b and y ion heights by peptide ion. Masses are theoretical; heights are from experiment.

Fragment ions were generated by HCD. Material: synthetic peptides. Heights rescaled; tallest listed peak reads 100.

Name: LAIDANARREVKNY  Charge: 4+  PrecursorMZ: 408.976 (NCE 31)
182.0812	20 "y1"
185.1284	27 "b2"
296.1241	5 "y2"
407.5547	11 "y10³⁺"
424.2191	2 "y3"
445.8970	9 "y11³⁺"
483.5917	31 "y12³⁺"
507.2707	23 "y13³⁺"
575.3098	2 "y9²⁺"
610.8284	26 "y10²⁺"
668.3419	100 "y11²⁺"
669.3566	21 "b7"
724.8839	13 "y12²⁺"

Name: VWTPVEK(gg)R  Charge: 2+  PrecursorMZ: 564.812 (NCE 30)
175.1190	3 "y1"
286.1550	44 "b2"
371.7140	31 "y5²⁺"
387.2027	11 "b3"
417.2568	9 "y2"
422.2378	17 "y6²⁺"
546.2994	8 "y3"
645.3679	9 "y4"
742.4206	100 "y5"
843.4683	56 "y6"
1029.5476	2 "y7"

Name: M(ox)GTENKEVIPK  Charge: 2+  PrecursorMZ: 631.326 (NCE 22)
147.1128	2 "y1"
205.0641	2 "b2"
244.1656	100 "y2"
306.1118	1 "b3"
357.2496	7 "y3"
435.1544	1 "b4"
453.2053	2 "b8²⁺"
456.3181	5 "y4"
509.7473	2 "b9²⁺"
529.2980	2 "y9²⁺"
549.1973	1 "b5"
558.2737	2 "b10²⁺"
585.3607	2 "y5"
677.2923	2 "b6"
806.3349	5 "b7"
827.4985	3 "y7"
905.4033	8 "b8"
956.5411	2 "y8"
1018.4874	62 "b9"

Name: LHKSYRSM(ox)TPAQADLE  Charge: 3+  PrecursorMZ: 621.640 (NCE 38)
148.0604	62 "y1"
251.1503	100 "b2"
261.1445	30 "y2"
379.2452	6 "b3"
466.2773	3 "b4"
510.2582	3 "b8²⁺"
560.7820	21 "b9²⁺"
609.3084	4 "b10²⁺"
644.8270	31 "b11²⁺"
708.8563	13 "b12²⁺"
744.3748	3 "b13²⁺"
785.4417	2 "b6"
801.8883	10 "b14²⁺"
1019.5091	1 "b8"
1120.5568	3 "b9"
1288.6467	15 "b11"

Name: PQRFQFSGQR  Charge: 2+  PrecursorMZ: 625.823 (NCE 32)
175.1190	100 "y1"
226.1186	44 "b2"
360.1990	8 "y3"
382.2197	32 "b3"
447.2310	16 "y4"
474.7379	10 "b8²⁺"
513.2674	31 "y8²⁺"
538.7672	10 "b9²⁺"
577.2967	27 "y9²⁺"
594.2994	86 "y5"
657.3467	18 "b5"
722.3580	31 "y6"
804.4152	15 "b6"
869.4265	88 "y7"
891.4471	18 "b7"
948.4686	19 "b8"
1076.5272	49 "b9"

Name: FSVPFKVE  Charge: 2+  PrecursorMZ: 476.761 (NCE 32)
148.0604	7 "y1"
235.1077	42 "b2"
247.1288	3 "y2"
310.1761	41 "y5²⁺"
359.7103	2 "y6²⁺"
375.2238	40 "y3"
403.2340	12 "b7²⁺"
522.2922	15 "y4"
619.3450	100 "y5"
718.4134	11 "y6"
805.4607	6 "b7"

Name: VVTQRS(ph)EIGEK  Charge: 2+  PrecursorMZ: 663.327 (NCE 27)
147.1128	83 "y1"
199.1441	46 "b2"
276.1554	18 "y2"
333.1768	100 "y3"
446.2609	40 "y4"
564.2582	97 "y9²⁺"
575.3035	14 "y5"
613.7925	43 "y10²⁺"
993.4765	68 "b8"
1050.4979	15 "b9"
1127.5093	25 "y9"
1179.5405	65 "b10"

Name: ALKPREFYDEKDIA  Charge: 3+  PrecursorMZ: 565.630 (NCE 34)
185.1284	50 "b2"
203.1390	50 "y2"
313.2234	3 "b3"
348.2136	6 "b6²⁺"
421.7478	3 "b7²⁺"
446.2609	22 "y4"
503.2794	11 "b8²⁺"
560.7929	28 "b9²⁺"
575.3035	19 "y5"
625.3142	25 "b10²⁺"
689.3617	25 "b11²⁺"
690.3304	17 "y6"
691.8329	100 "y11²⁺"
746.8752	89 "b12²⁺"
755.8804	42 "y12²⁺"
812.4225	6 "y13²⁺"
842.4883	8 "b7"
853.3938	6 "y7"
1005.5516	8 "b8"
1120.5786	31 "b9"
1249.6212	17 "b10"